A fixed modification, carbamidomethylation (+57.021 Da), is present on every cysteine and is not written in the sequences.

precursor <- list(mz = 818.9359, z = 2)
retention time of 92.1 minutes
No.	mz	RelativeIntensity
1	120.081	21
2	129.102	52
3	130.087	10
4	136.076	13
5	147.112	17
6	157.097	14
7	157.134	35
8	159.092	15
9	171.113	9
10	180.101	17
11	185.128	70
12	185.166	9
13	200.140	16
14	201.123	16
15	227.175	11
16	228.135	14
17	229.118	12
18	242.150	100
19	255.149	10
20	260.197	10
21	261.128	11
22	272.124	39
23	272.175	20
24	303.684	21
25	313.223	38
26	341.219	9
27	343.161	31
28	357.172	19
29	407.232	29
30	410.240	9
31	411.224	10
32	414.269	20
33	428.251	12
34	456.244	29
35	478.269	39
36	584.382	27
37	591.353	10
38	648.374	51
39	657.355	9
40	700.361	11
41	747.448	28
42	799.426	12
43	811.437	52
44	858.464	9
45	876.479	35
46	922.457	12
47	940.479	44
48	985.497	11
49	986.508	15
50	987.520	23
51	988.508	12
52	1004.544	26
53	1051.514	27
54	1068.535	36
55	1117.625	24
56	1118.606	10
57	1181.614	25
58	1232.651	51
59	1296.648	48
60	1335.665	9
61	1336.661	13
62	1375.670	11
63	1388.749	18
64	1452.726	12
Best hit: IAGVDLQEYGLAM[+15.9949]LK
How sure: almost certain, 99%
Elemental formula: C73H121N17O23S
Precursor error: +1.9 ppm
Bonds covered: 13 of 14
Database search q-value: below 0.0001
Source protein: Probable manganese-dependent inorganic pyrophosphatase (ppaC, O68579)
Organism: Streptococcus mutans
Observed mass: 1635.857 Da
Order taken from the database: I1-A2
What each peak is: [(147.112, "y(1)"), (260.197, "y(2)"), (407.232, "y(3)"), (478.269, "y(4)"), (591.353, "y(5)"), (648.374, "y(6)"), (811.437, "y(7)"), (940.479, "y(8)"), (1068.535, "y(9)"), (1181.614, "y(10)"), (1296.648, "y(11)"), (1452.726, "y(13)"), (185.128, "b(2)"), (242.150, "b(3)"), (341.219, "b(4)"), (456.244, "b(5)"), (129.102, "y(1)-H2O"), (130.087, "y(1)-NH3"), (414.269, "y(4)-CH4SO"), (876.479, "y(8)-CH4SO"), (1004.544, "y(9)-CH4SO"), (1051.514, "y(9)-NH3"), (1117.625, "y(10)-CH4SO"), (1232.651, "y(11)-CH4SO"), (1388.749, "y(13)-CH4SO"), (157.134, "a(2)"), (313.223, "a(4)"), (428.251, "a(5)"), (157.097, "int. GV"), (171.113, "int. GL"), (201.123, "int. DL-CO"), (228.135, "int. AGV"), (229.118, "int. DL"), (261.128, "int. M[+15.9949]L"), (272.124, "int. GVD"), (343.161, "int. AGVD"), (136.076, "immonium Y")]

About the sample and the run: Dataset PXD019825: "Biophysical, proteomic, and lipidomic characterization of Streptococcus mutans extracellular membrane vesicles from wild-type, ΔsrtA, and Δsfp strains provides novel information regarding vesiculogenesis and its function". Material from Streptococcus mutans serotype C was analysed. Experimental condition: material: cytoplasmic membrane; medium: Terleckyj defined medium; genotype: wild type. Protease: trypsin. Measured on Q Exactive HF.